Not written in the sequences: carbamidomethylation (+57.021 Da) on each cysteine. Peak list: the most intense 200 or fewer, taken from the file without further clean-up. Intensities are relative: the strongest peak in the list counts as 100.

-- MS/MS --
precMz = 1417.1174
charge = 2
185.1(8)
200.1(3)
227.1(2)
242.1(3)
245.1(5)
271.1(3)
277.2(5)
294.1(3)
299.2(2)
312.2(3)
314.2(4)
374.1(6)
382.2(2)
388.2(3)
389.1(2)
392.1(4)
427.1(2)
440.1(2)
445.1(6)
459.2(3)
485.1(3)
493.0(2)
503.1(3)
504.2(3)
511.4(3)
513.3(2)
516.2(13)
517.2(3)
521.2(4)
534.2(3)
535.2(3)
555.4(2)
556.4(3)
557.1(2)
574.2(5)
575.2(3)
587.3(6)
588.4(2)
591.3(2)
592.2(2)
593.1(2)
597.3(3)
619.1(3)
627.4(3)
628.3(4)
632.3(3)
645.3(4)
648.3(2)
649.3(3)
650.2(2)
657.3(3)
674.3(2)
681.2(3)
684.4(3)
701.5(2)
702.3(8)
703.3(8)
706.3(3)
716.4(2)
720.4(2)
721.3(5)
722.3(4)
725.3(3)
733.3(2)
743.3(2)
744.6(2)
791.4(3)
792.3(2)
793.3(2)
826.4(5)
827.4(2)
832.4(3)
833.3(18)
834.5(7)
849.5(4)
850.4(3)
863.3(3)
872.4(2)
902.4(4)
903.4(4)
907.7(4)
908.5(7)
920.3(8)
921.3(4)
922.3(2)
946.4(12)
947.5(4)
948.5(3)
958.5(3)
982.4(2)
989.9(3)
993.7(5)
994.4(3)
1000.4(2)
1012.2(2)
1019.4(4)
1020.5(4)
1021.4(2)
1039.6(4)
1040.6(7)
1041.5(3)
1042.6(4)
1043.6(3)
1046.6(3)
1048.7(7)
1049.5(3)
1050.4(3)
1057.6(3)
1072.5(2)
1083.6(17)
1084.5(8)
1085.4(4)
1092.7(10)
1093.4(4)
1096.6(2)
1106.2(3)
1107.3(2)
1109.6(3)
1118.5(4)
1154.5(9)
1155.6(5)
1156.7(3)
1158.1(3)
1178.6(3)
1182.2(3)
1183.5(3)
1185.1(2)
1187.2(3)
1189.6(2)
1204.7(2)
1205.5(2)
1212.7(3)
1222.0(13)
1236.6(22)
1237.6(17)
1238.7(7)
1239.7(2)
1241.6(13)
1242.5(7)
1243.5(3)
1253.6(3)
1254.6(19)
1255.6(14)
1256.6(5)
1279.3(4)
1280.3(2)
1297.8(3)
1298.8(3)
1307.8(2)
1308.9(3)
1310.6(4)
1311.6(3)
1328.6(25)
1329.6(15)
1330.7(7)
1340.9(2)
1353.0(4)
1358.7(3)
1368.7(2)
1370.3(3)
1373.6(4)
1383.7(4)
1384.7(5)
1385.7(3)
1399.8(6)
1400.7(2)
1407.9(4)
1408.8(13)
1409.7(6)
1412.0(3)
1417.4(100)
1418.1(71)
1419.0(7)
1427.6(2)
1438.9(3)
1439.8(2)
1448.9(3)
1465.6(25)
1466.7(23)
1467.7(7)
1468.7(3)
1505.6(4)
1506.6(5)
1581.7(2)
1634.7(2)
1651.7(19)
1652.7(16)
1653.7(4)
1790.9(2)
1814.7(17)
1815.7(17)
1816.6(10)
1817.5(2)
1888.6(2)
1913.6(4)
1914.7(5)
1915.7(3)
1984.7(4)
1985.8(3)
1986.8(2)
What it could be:
1. FEDEEAQAVYWHSSAHIMGEAMER(+10): almost certain
PTMs: a heavy SILAC label on R24; Formula: C116[13C]6H175N29[15N]4O41S2; Monoisotopic mass: 2832.2147 Da; Explained intensity: 35%; Cleavages seen: 21 of 23; From protein: Threonine--tRNA ligase 1, cytoplasmic (TARS1, P26639); Residues: 144-167; Order taken from the database: F1-E2, Q7-A8
Matched peaks:
- y12, 1328.6
- y13, 1465.6
- y13+i, 1466.7
- y14, 1651.7
- y7, 833.3
- y15, 1814.7
- y15+i, 1815.7
- y9, 1083.6
- y14+i, 1652.7
- y12+i, 1329.6
- y21(2+), 1222.0
- y11, 1241.6
- y4, 516.2
- y8, 946.4
- y19(2+), 1092.7
- y10, 1154.5
- b8, 920.3
- y1, 185.1
- y6, 702.3
- y9+i, 1084.5
- y7+i, 834.5
- y11+i, 1242.5
- b3-H2O, 374.1
- y3, 445.1
- y10+i, 1155.6
- b2, 277.2
- b6, 721.3
- b8+i, 921.3
- b8-NH3, 903.4
- y5-NH3, 628.3
- y8+i, 947.5
- y2, 314.2
- b3, 392.1
- b4, 521.2
- y5, 645.3
- b8-H2O, 902.4
- b12, 1505.6
- b9, 1019.4
- y12-H2O, 1310.6
- b4-H2O, 503.1
- y4+i, 517.2
- b5, 650.2
- b11, 1368.7
- y14-NH3, 1634.7

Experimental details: The sample was prepared from Homo sapiens. The peptides were measured on Orbitrap Fusion. Fragment m/z values are accurate only to about 0.5.